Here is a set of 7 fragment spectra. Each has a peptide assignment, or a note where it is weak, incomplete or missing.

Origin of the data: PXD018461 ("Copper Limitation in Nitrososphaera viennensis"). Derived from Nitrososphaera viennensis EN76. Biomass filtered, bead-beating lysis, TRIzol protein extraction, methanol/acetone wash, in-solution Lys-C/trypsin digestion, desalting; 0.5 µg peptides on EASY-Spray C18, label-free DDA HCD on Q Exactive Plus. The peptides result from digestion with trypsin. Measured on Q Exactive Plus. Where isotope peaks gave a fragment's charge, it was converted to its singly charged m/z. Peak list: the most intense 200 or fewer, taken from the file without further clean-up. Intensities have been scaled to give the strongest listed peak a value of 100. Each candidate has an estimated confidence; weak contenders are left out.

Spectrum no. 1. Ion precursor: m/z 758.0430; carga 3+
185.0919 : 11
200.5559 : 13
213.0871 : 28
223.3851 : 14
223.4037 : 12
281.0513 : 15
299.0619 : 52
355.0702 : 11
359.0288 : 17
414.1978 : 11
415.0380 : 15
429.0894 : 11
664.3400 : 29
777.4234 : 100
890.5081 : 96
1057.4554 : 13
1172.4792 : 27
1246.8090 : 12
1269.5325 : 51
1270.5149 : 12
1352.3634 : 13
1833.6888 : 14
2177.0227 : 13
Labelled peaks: 777.4234 [b7+], 890.5081 [b8+], 1269.5325 [y10+], 664.3400 [b6+], 213.0871 [internal-PD], 1172.4792 [y9+], 1057.4554 [y8+], 185.0919 [internal-PD-CO], 414.1978 [b4+]
ID: [+43.0058]-AADIIHILIPDMEQEETYK
Probability correct: 35%
Observed mass: 2271.107 Da

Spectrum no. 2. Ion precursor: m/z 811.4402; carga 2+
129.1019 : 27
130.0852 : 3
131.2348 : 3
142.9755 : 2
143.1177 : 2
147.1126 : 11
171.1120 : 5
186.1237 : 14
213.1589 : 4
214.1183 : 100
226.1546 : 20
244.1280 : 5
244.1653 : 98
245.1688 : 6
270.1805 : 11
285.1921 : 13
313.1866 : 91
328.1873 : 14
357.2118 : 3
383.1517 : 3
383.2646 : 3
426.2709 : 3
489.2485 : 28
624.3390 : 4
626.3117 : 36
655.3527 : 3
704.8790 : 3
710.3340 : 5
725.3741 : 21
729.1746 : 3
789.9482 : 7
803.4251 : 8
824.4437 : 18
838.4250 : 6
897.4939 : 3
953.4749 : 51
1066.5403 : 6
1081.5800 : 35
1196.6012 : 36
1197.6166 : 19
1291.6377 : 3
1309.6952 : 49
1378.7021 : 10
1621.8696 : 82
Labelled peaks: 214.1183 [b2+], 244.1653 [y2+], 313.1866 [b3+], 1621.8696 [precursor+], 1309.6952 [y12+], 626.3117 [y6+], 1196.6012 [y11+], 1081.5800 [y10+], 489.2485 [y5+], 129.1019 [y1-H2O+], 725.3741 [y7+], 226.1546 [y2-H2O+], 824.4437 [y8+], 186.1237 [a2+], 328.1873 [internal-VLD], 285.1921 [a3+], 147.1126 [y1+], 1378.7021 [b13+], 245.1688 [y2+ 13C], 244.1280 [internal-DK], 624.3390 [b12++], 213.1589 [internal-IV], 357.2118 [internal-LDK], 426.2709 [b4+], 704.8790 [y13++], 655.3527 [y12++], 130.0852 [y1-NH3+], 383.1517 [internal-HGGM]
ID: [+43.0058]-GIVLDKEVVHGGMPK
Probability correct: 75%
Observed mass: 1620.866 Da

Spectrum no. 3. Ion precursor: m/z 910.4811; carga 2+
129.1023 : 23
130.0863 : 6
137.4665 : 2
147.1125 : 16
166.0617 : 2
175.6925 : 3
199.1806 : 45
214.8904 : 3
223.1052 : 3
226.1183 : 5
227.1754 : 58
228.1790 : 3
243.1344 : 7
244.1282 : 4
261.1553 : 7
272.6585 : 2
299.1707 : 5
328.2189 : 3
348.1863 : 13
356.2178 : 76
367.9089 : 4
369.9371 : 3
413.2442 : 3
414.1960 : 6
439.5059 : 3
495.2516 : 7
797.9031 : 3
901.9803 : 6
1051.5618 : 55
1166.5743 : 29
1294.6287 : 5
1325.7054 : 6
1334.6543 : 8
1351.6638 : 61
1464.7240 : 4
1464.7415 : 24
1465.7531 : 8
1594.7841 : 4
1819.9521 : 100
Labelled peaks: 1819.9521 [precursor+], 356.2178 [b3+], 1351.6638 [y12+], 227.1754 [b2+], 1051.5618 [y9+], 199.1806 [a2+], 1166.5743 [y10+], 1464.7415 [y13+], 129.1023 [y1-H2O+], 147.1125 [y1+], 348.1863 [y3+], 1465.7531 [y13+ 13C], 243.1344 [internal-LE], 261.1553 [y2+], 495.2516 [y4+], 130.0863 [y1-NH3+], 414.1960 [internal-IGQN[+0.9840]], 1325.7054 [b12+], 1294.6287 [y11+], 299.1707 [internal-IGQ], 244.1282 [y2-NH3+], 228.1790 [b2+ 13C], 328.2189 [a3+]
ID: ILEIGQN[+0.9840]GIRTEFSNK
Probability correct: 99%
Molecular formula: C79H130N22O27; Theoretical neutral mass: 1818.9476 Da; Backbone bonds with an ion: 10 of 15; Observed mass: 1818.948 Da

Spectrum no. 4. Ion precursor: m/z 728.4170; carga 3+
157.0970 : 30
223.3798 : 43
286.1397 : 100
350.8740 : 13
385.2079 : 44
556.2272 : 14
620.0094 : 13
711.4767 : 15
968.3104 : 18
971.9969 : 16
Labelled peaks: 286.1397 [b2+], 385.2079 [b3+], 157.0970 [b1+]
ID: [+43.0058]-IEVLVADKLAKPIIDDIM[+15.9949]K
Probability correct: 30%
Observed mass: 2182.229 Da

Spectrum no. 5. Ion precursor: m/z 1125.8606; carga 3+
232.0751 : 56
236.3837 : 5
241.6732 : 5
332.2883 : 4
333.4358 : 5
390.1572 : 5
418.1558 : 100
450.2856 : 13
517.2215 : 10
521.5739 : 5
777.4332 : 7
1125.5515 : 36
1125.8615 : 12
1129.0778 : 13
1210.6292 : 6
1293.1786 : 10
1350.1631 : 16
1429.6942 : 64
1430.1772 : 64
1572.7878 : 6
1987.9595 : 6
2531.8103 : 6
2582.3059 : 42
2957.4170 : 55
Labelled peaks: 418.1558 [b3+], 1429.6942 [y23++], 232.0751 [b2+], 2957.4170 [y24+], 1129.0778 [y19++], 450.2856 [y3+], 517.2215 [b4+], 777.4332 [y6+], 1210.6292 [y20++], 390.1572 [a3+]
ID: C[+57.0215]AWVC[+57.0215]DYYAEHAEAFLRDQIVPTEFRK via the M+1 peak
Probability correct: 90%
Molecular formula: C152H220N40O44S2; Theoretical neutral mass: 3373.5649 Da; Backbone bonds with an ion: 7 of 26; Observed mass: 3374.560 Da (M+1 peak)

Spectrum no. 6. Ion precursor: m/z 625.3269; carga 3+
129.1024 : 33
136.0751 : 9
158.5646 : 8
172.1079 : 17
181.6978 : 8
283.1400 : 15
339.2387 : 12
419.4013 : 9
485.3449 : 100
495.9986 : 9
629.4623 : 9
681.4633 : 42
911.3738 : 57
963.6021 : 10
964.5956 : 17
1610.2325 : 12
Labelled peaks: 485.3449 [y4+], 911.3738 [b7+], 681.4633 [y6+], 129.1024 [y1-H2O+], 283.1400 [internal-PGQ], 339.2387 [internal-PLK], 963.6021 [y9+], 136.0751 [immonium Y]
ID: M[+15.9949]RPMDYTPGQPVPLKK
Probability correct: 35%
Runners-up: MRPM[+15.9949]DYTPGQPVPLKK 25%
The fragments leave the site open.
Observed mass: 1872.959 Da

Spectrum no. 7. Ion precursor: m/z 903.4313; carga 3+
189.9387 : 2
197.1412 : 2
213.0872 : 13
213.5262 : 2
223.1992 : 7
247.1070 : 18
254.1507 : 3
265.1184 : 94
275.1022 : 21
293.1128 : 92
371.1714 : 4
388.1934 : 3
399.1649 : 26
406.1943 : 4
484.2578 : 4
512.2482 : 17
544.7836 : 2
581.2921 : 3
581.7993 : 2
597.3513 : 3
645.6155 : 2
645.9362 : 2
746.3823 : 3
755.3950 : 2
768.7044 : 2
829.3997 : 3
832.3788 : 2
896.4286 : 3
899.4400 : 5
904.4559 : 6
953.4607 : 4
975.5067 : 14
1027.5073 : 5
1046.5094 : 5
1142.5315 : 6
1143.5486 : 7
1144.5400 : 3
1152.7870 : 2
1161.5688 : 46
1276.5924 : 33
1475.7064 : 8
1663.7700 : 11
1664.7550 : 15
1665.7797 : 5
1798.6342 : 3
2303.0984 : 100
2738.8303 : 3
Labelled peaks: 2303.0984 [y19+], 265.1184 [a2+], 293.1128 [b2+], 1161.5688 [y9+], 1276.5924 [y10+], 399.1649 [internal-PDW], 275.1022 [b2-H2O+], 512.2482 [internal-LPDW], 975.5067 [y7+], 213.0872 [internal-PD], 1663.7700 [y14+], 1475.7064 [y12+], 1143.5486 [y9-H2O+], 899.4400 [b7-H2O+], 406.1943 [b3+], 581.2921 [y9++], 896.4286 [y15++], 388.1934 [b3-H2O+], 597.3513 [y4+], 832.3788 [y14++], 581.7993 [y9++ 13C]
ID: EYLPDWLKGMAQN[+0.9840]GESYQFFRK
Probability correct: 90%
Molecular formula: C125H178N30O36S; Theoretical neutral mass: 2707.2741 Da; Backbone bonds with an ion: 9 of 21; Observed mass: 2707.272 Da